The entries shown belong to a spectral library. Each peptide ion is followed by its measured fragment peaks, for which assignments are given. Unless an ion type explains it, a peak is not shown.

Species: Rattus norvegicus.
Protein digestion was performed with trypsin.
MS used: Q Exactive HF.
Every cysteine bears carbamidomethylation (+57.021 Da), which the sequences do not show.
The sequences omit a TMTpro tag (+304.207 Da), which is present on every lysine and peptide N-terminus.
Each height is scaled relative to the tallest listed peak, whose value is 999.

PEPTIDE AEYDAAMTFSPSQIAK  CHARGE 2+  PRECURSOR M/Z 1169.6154
305.214: 180 (cleaved tag)
313.150: 66 (int(PSQ))
348.256: 71 (a1)
376.251: 258 (b1)
451.320: 629 (y1)
477.299: 53 (a2)
505.294: 307 (b2)
522.357: 595 (y2)
635.441: 281 (y3)
640.362: 58 (a3)
668.357: 189 (b3)
746.473: 57 (y4-17)
763.499: 140 (y4)
783.384: 870 (b4)
850.531: 78 (y5)
854.421: 570 (b5)
897.463: 75 (a6)
925.458: 908 (b6)
947.584: 999 (y6)
1016.599: 34 (y7-18)
1028.503: 83 (a7)
1034.616: 508 (y7)
1056.499: 626 (b7)
1139.536: 285 (b8-18)
1157.545: 394 (b8)
1181.686: 234 (y8)
1282.733: 303 (y9)
How sure: 99%

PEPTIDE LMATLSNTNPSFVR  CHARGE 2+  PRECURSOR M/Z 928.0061
120.081: 13 (immonium F)
175.119: 87 (y1)
305.214: 70 (cleaved tag)
314.150: 11 (int(PSF-18))
332.160: 14 (int(PSF))
390.303: 73 (a1)
404.229: 11 (y3-17)
418.298: 183 (b1)
421.255: 12 (y3)
431.228: 11 (int(PSFV))
521.344: 11 (a2)
549.339: 95 (b2)
588.314: 48 (y5-17)
605.340: 75 (y5)
620.376: 70 (b3)
702.357: 38 (y6-17)
703.411: 13 (b4-18)
719.383: 31 (y6)
721.424: 72 (b4)
816.497: 20 (b5-18)
820.431: 29 (y7)
834.508: 44 (b5)
917.447: 18 (y8-17)
919.001: 43 (precursor-18^2+)
921.540: 28 (b6)
934.473: 35 (y8)
1021.505: 90 (y9)
1035.583: 20 (b7)
1134.590: 72 (y10)
1136.631: 37 (b8)
1235.638: 109 (y11)
1250.672: 46 (b9)
1306.675: 145 (y12)
1437.715: 248 (y13)
1855.005: 999 (precursor)
How sure: 99%

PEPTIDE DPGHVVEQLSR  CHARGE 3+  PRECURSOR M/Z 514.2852
110.071: 999 (immonium H)
167.093: 32 (int(GH-28))
175.119: 93 (y1)
195.088: 46 (int(GH))
209.140: 62 (int(HV-28))
237.135: 45 (int(HV))
292.140: 128 (int(PGH))
305.215: 93 (cleaved tag)
357.177: 42 (int(VEQ))
375.234: 28 (y3)
391.209: 52 (int(PGHV))
405.725: 39 (b5^2+)
420.241: 725 (b1)
503.294: 113 (y4)
546.319: 37 (a3)
561.310: 141 (y10^2+)
574.315: 573 (b3)
632.336: 270 (y5)
683.379: 261 (a4)
711.374: 299 (b4)
731.404: 816 (y6)
830.473: 536 (y7)
967.532: 120 (y8)
1024.554: 102 (y9)
1121.605: 57 (y10)
How sure: 99%